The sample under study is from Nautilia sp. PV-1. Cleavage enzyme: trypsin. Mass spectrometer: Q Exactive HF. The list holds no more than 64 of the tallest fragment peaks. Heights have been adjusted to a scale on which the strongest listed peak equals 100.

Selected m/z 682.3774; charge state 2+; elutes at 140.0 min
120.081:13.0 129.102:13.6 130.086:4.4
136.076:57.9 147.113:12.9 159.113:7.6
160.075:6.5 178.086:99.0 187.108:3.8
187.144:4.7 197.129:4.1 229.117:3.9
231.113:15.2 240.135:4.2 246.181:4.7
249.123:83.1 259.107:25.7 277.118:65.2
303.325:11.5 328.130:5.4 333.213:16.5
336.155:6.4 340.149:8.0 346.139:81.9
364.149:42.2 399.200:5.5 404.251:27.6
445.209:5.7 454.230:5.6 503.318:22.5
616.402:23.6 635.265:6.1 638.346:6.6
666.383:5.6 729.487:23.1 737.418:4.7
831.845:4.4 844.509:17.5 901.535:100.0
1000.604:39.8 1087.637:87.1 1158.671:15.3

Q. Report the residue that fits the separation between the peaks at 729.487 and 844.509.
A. The difference is 115.022, which corresponds to aspartate (D), residue mass 115.027.

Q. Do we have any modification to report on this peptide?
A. Yes, it is modified: acetylation on the N-terminus.

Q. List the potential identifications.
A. (+42.01)-YASVGDIIVASVK (prob. 85%); else none of these (prob. 15%)

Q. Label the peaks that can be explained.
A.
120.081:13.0 [unassigned] 129.102:13.6 [y1-H2O] 130.086:4.4 [y1-NH3]
136.076:57.9 [immonium Y] 147.113:12.9 [y1] 159.113:7.6 [int. SV-CO]
160.075:6.5 [unassigned] 178.086:99.0 [a1] 187.108:3.8 [int. SV]
187.144:4.7 [unassigned] 197.129:4.1 [unassigned] 229.117:3.9 [int. DI]
231.113:15.2 [unassigned] 240.135:4.2 [unassigned] 246.181:4.7 [y2]
249.123:83.1 [a2] 259.107:25.7 [b2-H2O] 277.118:65.2 [b2]
303.325:11.5 [unassigned] 328.130:5.4 [unassigned] 333.213:16.5 [y3]
336.155:6.4 [a3] 340.149:8.0 [unassigned] 346.139:81.9 [b3-H2O]
364.149:42.2 [b3] 399.200:5.5 [unassigned] 404.251:27.6 [y4]
445.209:5.7 [b4-H2O] 454.230:5.6 [unassigned] 503.318:22.5 [y5]
616.402:23.6 [y6] 635.265:6.1 [b6] 638.346:6.6 [unassigned]
666.383:5.6 [unassigned] 729.487:23.1 [y7] 737.418:4.7 [unassigned]
831.845:4.4 [unassigned] 844.509:17.5 [y8] 901.535:100.0 [y9]
1000.604:39.8 [y10] 1087.637:87.1 [y11] 1158.671:15.3 [y12]

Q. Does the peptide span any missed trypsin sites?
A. No missed sites.

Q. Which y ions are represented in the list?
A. y1, y2, y3, y4, y5, y6, y7, y8, y9, y10, y11 and y12.

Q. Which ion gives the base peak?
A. The annotation at m/z 901.535 is y9, which stands for the last 9 residues (GDIIVASVK), charge 1+.